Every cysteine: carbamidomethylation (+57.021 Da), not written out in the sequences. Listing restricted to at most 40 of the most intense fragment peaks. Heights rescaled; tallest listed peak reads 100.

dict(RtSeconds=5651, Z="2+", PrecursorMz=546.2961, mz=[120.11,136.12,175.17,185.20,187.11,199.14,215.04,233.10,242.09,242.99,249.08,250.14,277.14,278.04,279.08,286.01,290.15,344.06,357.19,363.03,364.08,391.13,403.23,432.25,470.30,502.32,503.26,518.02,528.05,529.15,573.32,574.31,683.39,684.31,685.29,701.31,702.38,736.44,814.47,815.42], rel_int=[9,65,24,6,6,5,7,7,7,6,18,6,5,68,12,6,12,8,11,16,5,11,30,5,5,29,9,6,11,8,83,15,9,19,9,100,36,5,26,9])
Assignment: GGYIQAVLDR
Match probability: 99%
PTMs: none
Formula: C48H78N14O15
Theoretical neutral mass: 1090.5771 Da
Mass error: +0.5 ppm
Explained intensity: 76%
Termini: one end was not made by the enzyme
Assigned peaks:
136.12 immonium Y
175.17 y1
278.04 b3
290.15 y2
391.13 b4
403.23 y3
502.32 y4
503.26 y4 13C
518.02 y9++
573.32 y5
574.31 y5 13C
683.39 y6-H2O
684.31 y6-NH3
685.29 y6-NH3 13C
701.31 y6
702.38 y6 13C
814.47 y7
815.42 y7 13C

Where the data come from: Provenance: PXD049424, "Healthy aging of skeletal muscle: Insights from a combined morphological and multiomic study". Species: Homo sapiens. Sample details: material: skeletal muscle biopsy; clinical group: healthy (no neuromuscular disorder); extract: whole tissue protein lysate, tryptic digest. Enzyme used for proteolysis: trypsin. Tandem mass spectra were obtained on Orbitrap Fusion Lumos by means of HCD fragmentation. Fragments were measured at unit resolution, so match them within 0.5 m/z.